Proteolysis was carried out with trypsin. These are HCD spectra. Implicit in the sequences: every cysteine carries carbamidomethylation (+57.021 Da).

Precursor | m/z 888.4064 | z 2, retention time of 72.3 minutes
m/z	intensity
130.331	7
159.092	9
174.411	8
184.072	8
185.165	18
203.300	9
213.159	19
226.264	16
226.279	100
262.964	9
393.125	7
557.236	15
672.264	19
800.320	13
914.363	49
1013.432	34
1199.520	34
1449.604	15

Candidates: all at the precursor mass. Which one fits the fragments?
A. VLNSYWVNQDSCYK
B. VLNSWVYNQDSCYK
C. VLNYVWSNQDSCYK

A; VLNSYWVNQDSCYK. Matching b and y ions: 8 for A, 6 for B and 6 for C.

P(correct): 99%
Ion assignments: 914.363 = y7, 1199.520 = y9, 1013.432 = y8, 213.159 = b2, 672.264 = y5, 185.165 = a2, 557.236 = y4, 1449.604 = y11, 800.320 = y6, 159.092 = immonium W